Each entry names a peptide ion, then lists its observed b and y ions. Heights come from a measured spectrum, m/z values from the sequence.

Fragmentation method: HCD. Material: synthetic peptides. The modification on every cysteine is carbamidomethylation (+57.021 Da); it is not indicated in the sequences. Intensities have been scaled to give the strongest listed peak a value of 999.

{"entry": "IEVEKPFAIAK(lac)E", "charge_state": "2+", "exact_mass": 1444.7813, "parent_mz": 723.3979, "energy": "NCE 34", "mz": [348.177, 243.134, 914.498, 1098.619, 1027.582, 419.214, 342.202, 148.060, 471.245, 1203.662, 847.456, 599.340, 975.551, 1104.594, 843.461, 1332.705, 532.298, 488.279, 603.335, 457.753, 696.393], "intensity": [999, 798, 356, 334, 287, 193, 191, 169, 164, 160, 121, 110, 93, 65, 60, 32, 28, 27, 26, 24, 24], "label": ["y2", "b2", "b8", "b10", "b9", "y3", "b3", "y1", "b4", "y10", "y7", "b5", "y8", "y9", "b7", "y11", "y4", "y8^2+", "y5", "b8^2+", "b6"]}

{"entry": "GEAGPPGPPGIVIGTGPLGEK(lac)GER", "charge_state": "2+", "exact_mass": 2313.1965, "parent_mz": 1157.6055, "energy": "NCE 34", "mz": [315.130, 187.071, 412.183, 930.468, 860.447, 817.384, 175.119, 258.108, 561.299, 760.362, 747.363, 509.235, 903.491, 690.342], "intensity": [999, 554, 470, 447, 369, 292, 183, 165, 112, 81, 81, 78, 75, 61], "label": ["b4", "b2", "b5", "b11", "y7", "b10", "y1", "b3", "y4", "b9", "y6", "b6", "y18^2+", "y5"]}

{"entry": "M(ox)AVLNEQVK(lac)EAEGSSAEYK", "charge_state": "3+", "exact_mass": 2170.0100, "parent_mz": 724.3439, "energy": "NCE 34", "mz": [1070.464, 741.341, 941.421, 318.148, 927.442, 545.275, 870.384, 310.176, 901.445, 147.113, 1270.580, 431.232, 802.376, 219.080, 597.288, 684.320, 674.318, 715.845, 1369.648, 439.219, 510.256], "intensity": [999, 836, 732, 640, 535, 520, 519, 407, 375, 367, 313, 304, 303, 286, 237, 227, 214, 144, 138, 123, 87], "label": ["y10", "y7", "y9", "b3", "y16^2+", "b5", "y8", "y2", "b8", "y1", "y11", "b4", "b7", "b2", "y5", "y6", "b6", "b12^2+", "y12", "y3", "y4"]}

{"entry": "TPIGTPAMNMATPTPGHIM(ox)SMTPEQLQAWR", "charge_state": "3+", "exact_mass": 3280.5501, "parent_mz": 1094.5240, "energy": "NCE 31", "mz": [1406.656, 470.261, 1048.506, 199.108, 1027.532, 949.456, 369.213, 312.192, 1257.090, 1085.512, 175.119, 1099.030, 1128.580, 1457.179, 1134.549, 1485.690, 1077.496, 872.419, 1384.660, 1493.688, 1322.611, 432.235, 1346.652, 769.391, 999.980, 1897.905, 361.198, 801.437, 564.793, 1425.668, 930.479, 1200.069, 1283.612, 1014.475, 1128.020, 638.351, 1606.772, 673.378, 838.400, 1176.546, 1542.232, 1538.734, 1186.559, 1461.187, 883.434, 1241.068, 630.314, 1481.713, 1361.639, 560.294, 1590.759, 1675.793], "intensity": [999, 886, 519, 519, 507, 480, 467, 389, 333, 287, 265, 227, 193, 180, 174, 166, 164, 164, 156, 138, 128, 128, 126, 103, 94, 90, 81, 77, 71, 70, 68, 60, 60, 57, 56, 55, 54, 52, 50, 47, 44, 44, 41, 36, 34, 26, 22, 18, 7, 5, 5, 4], "label": ["y25^2+", "b5", "y18^2+", "b2", "y8", "y16^2+", "b4", "b3", "y22^2+", "b11", "y1", "y19^2+", "y9", "y26^2+", "y20^2+", "y27^2+", "b21^2+", "y14^2+", "b14", "y12", "y23^2+", "y3", "y11", "b8", "y17^2+", "y16", "y2", "y6", "y9^2+", "b27^2+", "y7", "y21^2+", "b13", "b10", "b22^2+", "b7", "y13", "y5", "b17^2+", "b23^2+", "y28^2+", "b16", "b12", "b28^2+", "b9", "b24^2+", "y10^2+", "b15", "b26^2+", "y4", "y29^2+", "b17"]}

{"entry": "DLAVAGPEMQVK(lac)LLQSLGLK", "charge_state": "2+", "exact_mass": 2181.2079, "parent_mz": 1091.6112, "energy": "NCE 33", "mz": [300.155, 229.118, 1071.677, 871.561, 1170.746, 758.477, 1712.962, 517.334, 399.224, 1298.804, 645.393, 1655.940, 1783.999, 317.218, 1429.845, 430.302, 147.113, 828.474, 470.261, 527.282, 260.197, 1558.887, 856.984, 892.503, 753.378, 715.426], "intensity": [999, 689, 362, 270, 249, 247, 214, 197, 188, 184, 172, 148, 142, 129, 124, 81, 79, 55, 46, 43, 26, 26, 16, 13, 12, 10], "label": ["b3", "b2", "y9", "y8", "y10", "y7", "y15", "y5", "b4", "y11", "y6", "y14", "y16", "y3", "y12", "y4", "y1", "y14^2+", "b5", "b6", "y2", "y13", "y15^2+", "y16^2+", "b8", "y12^2+"]}

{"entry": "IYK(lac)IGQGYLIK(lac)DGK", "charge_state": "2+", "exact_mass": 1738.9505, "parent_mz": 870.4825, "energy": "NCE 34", "mz": [477.271, 519.277, 1150.610, 1263.694, 965.530, 632.351, 632.361, 745.445, 319.161, 204.134, 147.113, 277.155, 832.456, 908.509], "intensity": [999, 647, 588, 344, 295, 288, 288, 190, 185, 180, 179, 133, 66, 61], "label": ["b3", "y4", "y10", "y11", "y8", "y11^2+", "y5", "y6", "y3", "y2", "y1", "b2", "b7", "y7"]}

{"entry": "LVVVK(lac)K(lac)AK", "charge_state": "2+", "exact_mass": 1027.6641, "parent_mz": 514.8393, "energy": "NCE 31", "mz": [816.519, 213.160, 618.382, 717.451, 418.266, 408.763, 312.228, 147.113, 915.587, 359.229, 218.150, 458.297, 309.695, 411.297, 811.529], "intensity": [999, 736, 435, 403, 211, 159, 106, 102, 99, 56, 51, 14, 12, 5, 1], "label": ["y6", "b2", "y4", "y5", "y3", "y6^2+", "b3", "y1", "y7", "y5^2+", "y2", "y7^2+", "y4^2+", "b4", "b6"]}

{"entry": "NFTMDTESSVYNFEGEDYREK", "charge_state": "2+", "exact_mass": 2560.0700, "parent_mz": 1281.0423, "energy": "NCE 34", "mz": [595.320, 262.119, 1449.628, 1286.565, 363.166, 896.411, 1722.761, 1172.522, 1025.453, 1635.729, 1548.697, 710.347, 432.257, 1851.803, 1952.851], "intensity": [999, 694, 658, 476, 402, 381, 304, 282, 212, 191, 157, 156, 122, 111, 97], "label": ["y4", "b2", "y11", "y10", "b3", "y7", "y14", "y9", "y8", "y13", "y12", "y5", "y3", "y15", "y16"]}

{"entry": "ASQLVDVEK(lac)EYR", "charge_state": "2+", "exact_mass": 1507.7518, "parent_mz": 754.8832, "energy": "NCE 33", "mz": [1010.479, 1109.547, 1222.631, 895.452, 287.135, 175.119, 796.384, 400.219, 667.341, 555.277, 338.182, 467.225, 499.287, 159.076], "intensity": [999, 902, 329, 316, 265, 257, 203, 167, 163, 129, 118, 51, 43, 24], "label": ["y7", "y8", "y9", "y6", "b3", "y1", "y5", "b4", "y4", "y8^2+", "y2", "y3", "b5", "b2"]}

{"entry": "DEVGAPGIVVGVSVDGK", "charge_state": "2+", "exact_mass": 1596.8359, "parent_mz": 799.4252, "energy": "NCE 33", "mz": [1126.647, 245.077, 661.352, 760.420, 859.488, 401.167, 505.262, 1254.705, 563.827, 344.145, 1029.594, 319.161, 472.204, 204.134, 604.330, 147.113, 972.572, 1197.684, 418.230, 739.362, 1353.774, 599.346, 838.430], "intensity": [999, 544, 408, 303, 267, 240, 230, 162, 121, 106, 100, 96, 79, 70, 64, 52, 44, 39, 36, 16, 14, 11, 8], "label": ["y12", "b2", "y7", "y8", "y9", "b4", "y5", "y14", "y12^2+", "b3", "y11", "y3", "b5", "y2", "y6", "y1", "y10", "y13", "y4", "b8", "y15", "y13^2+", "b9"]}

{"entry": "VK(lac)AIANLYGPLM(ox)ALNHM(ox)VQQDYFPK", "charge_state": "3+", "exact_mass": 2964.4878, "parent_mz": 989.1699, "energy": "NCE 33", "mz": [371.229, 300.192, 244.166, 925.441, 391.234, 554.297, 484.313, 147.113, 782.477, 1241.598, 1308.604, 1010.985, 1092.516, 1024.510, 669.324, 555.350, 797.383, 1535.731, 982.474, 877.405, 1422.647, 1606.768, 669.393], "intensity": [999, 818, 812, 447, 218, 178, 143, 116, 98, 95, 91, 89, 66, 64, 57, 57, 57, 54, 51, 50, 50, 48, 46], "label": ["b3", "b2", "y2", "y7", "y3", "y4", "b4", "y1", "b7", "y21^2+", "y10", "y17^2+", "y18^2+", "y8", "y5", "b5", "y6", "y12", "y16^2+", "y14^2+", "y11", "y13", "b6"]}

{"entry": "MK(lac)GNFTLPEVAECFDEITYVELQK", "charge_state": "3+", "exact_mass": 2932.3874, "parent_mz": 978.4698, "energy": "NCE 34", "mz": [880.477, 517.298, 864.428, 779.430, 616.366, 388.255, 993.562, 1237.631, 275.171, 1090.524, 1384.699, 332.164, 147.113, 1122.604, 650.297, 751.344, 503.228, 389.185, 1189.592, 259.153, 481.244, 1260.629, 376.176, 595.300, 1389.672], "intensity": [999, 819, 745, 552, 542, 483, 410, 406, 330, 277, 260, 213, 207, 192, 179, 161, 151, 99, 74, 66, 45, 42, 41, 40, 32], "label": ["y7", "y4", "b7", "y6", "y5", "y3", "y8", "y10", "y2", "b9", "y11", "b2", "y1", "y9", "b5", "b6", "b4", "b3", "b10", "y4^2+", "b8^2+", "b11", "b6^2+", "b10^2+", "b12"]}

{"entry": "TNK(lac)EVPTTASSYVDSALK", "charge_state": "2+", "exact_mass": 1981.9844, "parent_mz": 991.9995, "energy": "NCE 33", "mz": [842.425, 1339.674, 416.214, 545.257, 1450.706, 147.113, 644.325, 1438.742, 969.489, 533.293, 418.266, 632.361, 1141.573, 216.098, 882.457, 1040.526, 1242.621, 795.425, 1567.785, 260.197, 331.234], "intensity": [999, 954, 445, 305, 138, 112, 106, 100, 99, 78, 75, 65, 63, 57, 51, 50, 49, 46, 35, 29, 26], "label": ["b7", "y13", "b3", "b4", "b13", "y1", "b5", "y14", "y9", "y5", "y4", "y6", "y11", "b2", "y8", "y10", "y12", "y7", "y15", "y2", "y3"]}

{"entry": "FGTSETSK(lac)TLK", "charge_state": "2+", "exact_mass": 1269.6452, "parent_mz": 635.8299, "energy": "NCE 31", "mz": [749.440, 205.097, 878.483, 965.515, 147.113, 1123.584, 306.145, 648.393, 561.361, 1066.563, 260.197, 361.245, 483.261, 522.219, 533.785, 710.299, 623.267, 562.296], "intensity": [999, 716, 707, 686, 623, 443, 329, 281, 191, 179, 178, 152, 117, 55, 47, 21, 18, 14], "label": ["y6", "b2", "y7", "y8", "y1", "y10", "b3", "y5", "y4", "y9", "y2", "y3", "y8^2+", "b5", "y9^2+", "b7", "b6", "y10^2+"]}